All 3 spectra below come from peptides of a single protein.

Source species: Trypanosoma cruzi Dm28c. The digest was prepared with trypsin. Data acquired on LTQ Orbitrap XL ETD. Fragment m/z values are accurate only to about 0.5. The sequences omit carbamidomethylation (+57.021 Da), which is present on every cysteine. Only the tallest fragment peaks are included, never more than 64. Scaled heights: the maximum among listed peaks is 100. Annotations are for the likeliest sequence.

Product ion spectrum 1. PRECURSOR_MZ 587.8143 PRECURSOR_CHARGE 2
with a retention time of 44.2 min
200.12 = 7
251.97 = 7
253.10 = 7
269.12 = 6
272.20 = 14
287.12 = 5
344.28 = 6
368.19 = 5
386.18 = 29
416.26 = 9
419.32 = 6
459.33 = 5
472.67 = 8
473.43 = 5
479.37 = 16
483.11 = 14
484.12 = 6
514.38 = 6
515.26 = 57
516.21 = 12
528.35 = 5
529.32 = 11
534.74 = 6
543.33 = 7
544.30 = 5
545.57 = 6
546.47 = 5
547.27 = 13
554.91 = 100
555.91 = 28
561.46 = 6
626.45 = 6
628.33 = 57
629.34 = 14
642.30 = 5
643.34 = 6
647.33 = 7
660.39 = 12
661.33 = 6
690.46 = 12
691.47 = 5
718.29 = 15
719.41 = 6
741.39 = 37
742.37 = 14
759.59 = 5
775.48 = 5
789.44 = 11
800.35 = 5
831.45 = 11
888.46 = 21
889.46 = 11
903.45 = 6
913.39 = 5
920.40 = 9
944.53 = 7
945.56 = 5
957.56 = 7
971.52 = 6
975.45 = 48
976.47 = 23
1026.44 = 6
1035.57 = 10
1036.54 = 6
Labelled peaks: 200.12 b2, 269.12 b3-H2O, 272.20 y2, 287.12 b3, 368.19 y3-H2O, 386.18 y3, 416.26 b4-H2O, 479.37 y8-H2O++, 515.26 y4, 516.21 y4 M+1, 529.32 b5-H2O, 547.27 b5, 628.33 y5, 629.34 y5 M+1, 642.30 b6-H2O, 643.34 b6-NH3, 660.39 b6, 661.33 b6 M+1, 741.39 y6, 742.37 y6 M+1, 789.44 b7, 888.46 y7, 889.46 y7 M+1, 903.45 b8, 957.56 y8-H2O, 975.45 y8, 976.47 y8 M+1
Match: AQSFLIENPR
Match confidence: 99%

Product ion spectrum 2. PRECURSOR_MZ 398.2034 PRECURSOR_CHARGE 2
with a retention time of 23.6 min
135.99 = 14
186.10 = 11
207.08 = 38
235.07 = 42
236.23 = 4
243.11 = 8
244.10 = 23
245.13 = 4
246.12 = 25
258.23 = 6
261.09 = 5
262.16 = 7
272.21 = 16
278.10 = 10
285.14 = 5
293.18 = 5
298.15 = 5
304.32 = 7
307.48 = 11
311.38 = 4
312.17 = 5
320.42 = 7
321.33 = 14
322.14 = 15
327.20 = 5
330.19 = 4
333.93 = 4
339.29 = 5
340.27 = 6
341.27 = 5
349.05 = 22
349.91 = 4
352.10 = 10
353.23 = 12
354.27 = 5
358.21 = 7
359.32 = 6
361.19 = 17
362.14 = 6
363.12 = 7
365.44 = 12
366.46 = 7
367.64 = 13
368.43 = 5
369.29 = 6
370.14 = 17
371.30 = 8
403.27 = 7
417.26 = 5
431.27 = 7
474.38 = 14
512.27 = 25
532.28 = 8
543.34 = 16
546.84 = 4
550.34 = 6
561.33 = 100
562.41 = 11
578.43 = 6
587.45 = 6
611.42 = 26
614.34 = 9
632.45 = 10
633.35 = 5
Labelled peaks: 207.08 a2, 235.07 b2, 246.12 y2, 322.14 b3, 361.19 y3, 417.26 b4-H2O, 474.38 y4, 532.28 b5-H2O, 543.34 y5-H2O, 550.34 b5, 561.33 y5, 562.41 y5 M+1, 614.34 y6-H2O, 632.45 y6, 633.35 y6 M+1
Match: YASLDAR
Match confidence: 99%

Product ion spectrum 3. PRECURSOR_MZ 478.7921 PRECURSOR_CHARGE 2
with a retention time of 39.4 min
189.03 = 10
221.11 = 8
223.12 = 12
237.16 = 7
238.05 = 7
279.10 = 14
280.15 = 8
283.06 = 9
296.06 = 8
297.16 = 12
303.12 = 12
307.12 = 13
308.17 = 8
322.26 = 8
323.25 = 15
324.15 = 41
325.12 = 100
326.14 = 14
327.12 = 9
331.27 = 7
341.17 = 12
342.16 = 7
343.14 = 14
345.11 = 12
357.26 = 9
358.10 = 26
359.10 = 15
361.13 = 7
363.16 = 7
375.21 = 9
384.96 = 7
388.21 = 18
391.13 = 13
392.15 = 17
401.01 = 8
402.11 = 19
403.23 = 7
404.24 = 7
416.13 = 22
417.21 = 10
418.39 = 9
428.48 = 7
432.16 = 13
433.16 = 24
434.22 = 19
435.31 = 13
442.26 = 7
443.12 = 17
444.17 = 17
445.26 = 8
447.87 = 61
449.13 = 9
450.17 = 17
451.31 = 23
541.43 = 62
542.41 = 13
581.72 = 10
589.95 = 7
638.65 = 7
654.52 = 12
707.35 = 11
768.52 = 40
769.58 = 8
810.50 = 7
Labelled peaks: 189.03 b2, 303.12 b3, 331.27 y3, 384.96 y7++, 416.13 b4, 428.48 y8++, 541.43 y5, 542.41 y5 M+1, 654.52 y6, 768.52 y7, 769.58 y7 M+1, 810.50 b8
Match: TSNIPILAK
Match confidence: 99%

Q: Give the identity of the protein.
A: GMP reductase (GMPR, V5BAV1).

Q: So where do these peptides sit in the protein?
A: AQSFLIENPR (94-103), TSNIPILAK (191-199), YASLDAR (220-226).

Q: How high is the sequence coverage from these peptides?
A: 5% coverage, from 26 of 491 residues.